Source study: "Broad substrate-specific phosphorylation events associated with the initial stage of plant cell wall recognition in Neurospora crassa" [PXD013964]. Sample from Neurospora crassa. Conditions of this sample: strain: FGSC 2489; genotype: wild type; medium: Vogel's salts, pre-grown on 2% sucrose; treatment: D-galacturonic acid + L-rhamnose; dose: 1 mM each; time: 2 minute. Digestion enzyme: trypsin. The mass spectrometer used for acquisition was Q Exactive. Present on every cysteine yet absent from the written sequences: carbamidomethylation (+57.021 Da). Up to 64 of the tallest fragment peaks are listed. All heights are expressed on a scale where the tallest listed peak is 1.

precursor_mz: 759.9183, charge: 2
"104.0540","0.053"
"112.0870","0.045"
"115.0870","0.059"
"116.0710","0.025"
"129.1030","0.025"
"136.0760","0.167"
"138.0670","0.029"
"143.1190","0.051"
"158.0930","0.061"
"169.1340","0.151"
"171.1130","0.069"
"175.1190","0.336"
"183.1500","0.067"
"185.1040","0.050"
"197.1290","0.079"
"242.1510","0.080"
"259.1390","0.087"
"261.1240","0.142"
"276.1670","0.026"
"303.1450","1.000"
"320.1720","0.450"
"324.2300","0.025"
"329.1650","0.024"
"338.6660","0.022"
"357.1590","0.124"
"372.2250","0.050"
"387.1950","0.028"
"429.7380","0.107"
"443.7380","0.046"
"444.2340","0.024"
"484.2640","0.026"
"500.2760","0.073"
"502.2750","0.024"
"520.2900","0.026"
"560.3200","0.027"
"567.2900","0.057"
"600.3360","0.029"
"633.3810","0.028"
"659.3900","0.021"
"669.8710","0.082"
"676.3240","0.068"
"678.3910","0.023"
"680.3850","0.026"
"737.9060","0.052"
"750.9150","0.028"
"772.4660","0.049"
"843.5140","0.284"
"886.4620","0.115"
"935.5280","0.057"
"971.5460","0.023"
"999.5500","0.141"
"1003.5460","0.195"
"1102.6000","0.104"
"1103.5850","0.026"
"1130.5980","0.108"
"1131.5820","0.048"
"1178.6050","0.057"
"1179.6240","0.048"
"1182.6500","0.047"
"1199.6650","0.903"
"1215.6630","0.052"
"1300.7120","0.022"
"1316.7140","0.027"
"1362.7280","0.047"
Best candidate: YRPVCPIIMITR, 99%
Chemical formula: C68H115N19O16S2; Monoisotopic mass: 1517.8211 Da; Error: +0.6 ppm; Matched intensity: 74%; Bonds covered: 9 of 11; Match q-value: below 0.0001; Protein match: Pyruvate kinase (ace-8, Q7RVA8); Residues: 427-438; Observed mass: 1517.822 Da; Stretches of unproven order: P3-V4, M9-I10
Fragment ions:
- 175.1190: y1
- 276.1670: y2
- 520.2900: y4
- 633.3810: y5
- 843.5140: y7
- 1003.5460: y8
- 502.2750: y8++
- 1199.6650: y10
- 600.3360: y10++
- 678.3910: y11++
- 320.1720: b2
- 676.3240: b5
- 387.1950: b6++
- 886.4620: b7
- 443.7380: b7++
- 999.5500: b8
- 500.2760: b8++
- 158.0930: y1-NH3
- 259.1390: y2-NH3
- 372.2250: y3-NH3
- 669.8710: y11-NH3++
- 303.1450: b2-NH3
- 971.5460: a8
- 750.9150: prec-H2O++
- 169.1340: internal PV-CO
- 197.1290: internal PV
- 324.2300: internal PII
- 357.1590: internal PVC
- 680.3850: internal PVCPII
- 104.0540: imm M
- 112.0870: imm R-NH3
- 136.0760: imm Y